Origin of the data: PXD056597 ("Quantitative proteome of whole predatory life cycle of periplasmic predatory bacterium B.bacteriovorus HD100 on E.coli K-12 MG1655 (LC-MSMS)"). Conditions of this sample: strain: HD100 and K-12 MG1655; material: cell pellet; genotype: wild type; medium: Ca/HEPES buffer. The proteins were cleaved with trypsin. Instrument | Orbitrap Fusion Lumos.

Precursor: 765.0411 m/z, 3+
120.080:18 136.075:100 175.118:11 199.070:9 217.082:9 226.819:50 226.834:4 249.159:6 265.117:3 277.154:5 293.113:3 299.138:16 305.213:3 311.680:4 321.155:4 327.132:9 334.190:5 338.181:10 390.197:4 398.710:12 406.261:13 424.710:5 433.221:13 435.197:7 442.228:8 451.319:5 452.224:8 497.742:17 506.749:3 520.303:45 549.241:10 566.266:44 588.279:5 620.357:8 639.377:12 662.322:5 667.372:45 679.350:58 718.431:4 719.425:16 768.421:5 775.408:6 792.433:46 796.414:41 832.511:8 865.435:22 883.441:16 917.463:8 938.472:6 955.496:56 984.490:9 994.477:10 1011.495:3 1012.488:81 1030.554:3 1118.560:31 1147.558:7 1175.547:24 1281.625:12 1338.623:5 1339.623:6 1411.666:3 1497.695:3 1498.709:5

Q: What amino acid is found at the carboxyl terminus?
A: Arginine [R].

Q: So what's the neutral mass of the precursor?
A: Using (m/z − 1.00728) × 3, the mass is 2292.101 Da.

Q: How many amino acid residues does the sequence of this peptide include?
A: 15 residues in total.

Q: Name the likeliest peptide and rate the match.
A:
1) [+304.2071]-TNFESEYYYLLNNYR - 99%

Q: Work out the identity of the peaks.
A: 120.080: imm. F | 136.075: imm. Y | 175.118: y(1) | 199.070: int. ES-H2O | 217.082: int. ES | 249.159: int. YL-CO | 265.117: int. EY-CO | 277.154: int. YL | 293.113: int. EY | 299.138: int. YY-CO | 305.213: whole tag | 321.155: y(2)-NH3 | 327.132: int. YY | 338.181: y(2) | 406.261: b(1) | 435.197: y(3)-NH3 | 452.224: y(3) | 520.303: b(2) | 549.241: y(4)-NH3 | 566.266: y(4) | 639.377: a(3) | 662.322: y(5)-NH3 | 667.372: b(3) | 679.350: y(5) | 768.421: a(4) | 775.408: y(6)-NH3 | 792.433: y(6) | 796.414: b(4) | 865.435: b(5)-H2O | 883.441: b(5) | 938.472: y(7)-NH3 | 955.496: y(7) | 984.490: a(6) | 994.477: b(6)-H2O | 1012.488: b(6) | 1118.560: y(8) | 1147.558: a(7) | 1175.547: b(7) | 1281.625: y(9) | 1338.623: b(8) | 1339.623: b(8) M+1 | 1497.695: y(11) | 1498.709: y(11) M+1